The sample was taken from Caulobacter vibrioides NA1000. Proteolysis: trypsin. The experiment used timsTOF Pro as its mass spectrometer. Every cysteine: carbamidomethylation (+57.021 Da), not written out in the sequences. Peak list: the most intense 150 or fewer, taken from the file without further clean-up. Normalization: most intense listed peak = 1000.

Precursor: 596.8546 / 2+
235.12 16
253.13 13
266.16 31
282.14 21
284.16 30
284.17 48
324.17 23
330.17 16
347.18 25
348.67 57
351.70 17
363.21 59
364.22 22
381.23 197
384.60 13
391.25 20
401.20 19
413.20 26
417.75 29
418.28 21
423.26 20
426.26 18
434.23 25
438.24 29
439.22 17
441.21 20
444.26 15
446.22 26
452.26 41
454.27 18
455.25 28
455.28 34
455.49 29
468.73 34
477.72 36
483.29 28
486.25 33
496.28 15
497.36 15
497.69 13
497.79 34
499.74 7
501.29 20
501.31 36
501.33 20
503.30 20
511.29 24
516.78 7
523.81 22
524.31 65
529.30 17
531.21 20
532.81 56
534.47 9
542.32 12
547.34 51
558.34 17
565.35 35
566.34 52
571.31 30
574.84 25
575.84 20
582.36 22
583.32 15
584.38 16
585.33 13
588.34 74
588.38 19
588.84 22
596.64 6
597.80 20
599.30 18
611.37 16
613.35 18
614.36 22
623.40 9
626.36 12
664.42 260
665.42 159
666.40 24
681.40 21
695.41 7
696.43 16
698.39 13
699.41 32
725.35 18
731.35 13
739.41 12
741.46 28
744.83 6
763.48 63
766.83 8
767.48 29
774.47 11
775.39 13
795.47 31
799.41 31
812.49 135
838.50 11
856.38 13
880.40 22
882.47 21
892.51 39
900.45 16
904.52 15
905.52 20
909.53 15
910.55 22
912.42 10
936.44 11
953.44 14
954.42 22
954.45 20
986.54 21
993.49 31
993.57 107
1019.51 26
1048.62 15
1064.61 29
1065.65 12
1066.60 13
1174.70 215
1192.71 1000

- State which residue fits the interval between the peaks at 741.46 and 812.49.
  That is a gap of 71.03, so it matches alanine (A) (residue mass 71.04).

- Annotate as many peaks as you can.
  284.17 is y2 | 381.23 is y3 | 452.26 is y4 | 565.35 is y5 | 664.42 is y6 | 763.48 is y7 | 892.51 is y8 | 993.57 is y9 | 1064.61 is y10 | 532.81 is y10++ | 529.30 is b5 | 741.46 is b7 | 812.49 is b8 | 909.53 is b9 | 455.28 is b9++ | 523.81 is b10++ | 266.16 is y2-H2O | 363.21 is y3-H2O | 284.16 is b3-NH3 | 413.20 is b4-NH3 | 511.29 is b5-H2O | 795.47 is b8-NH3 | 588.34 is parent-NH3++ | 1192.71 is parent | 330.17 is TEV internal | 364.22 is y3-H2O isotope | 588.84 is parent-NH3++ isotope | 665.42 is y6 isotope

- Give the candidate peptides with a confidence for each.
  KATEVVLAPHK
Match probability: 99%

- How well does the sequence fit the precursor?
  Error -2.4 ppm vs. calculated m/z 596.8561.

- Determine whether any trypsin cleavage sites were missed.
  The number of missed sites is 1: after K1.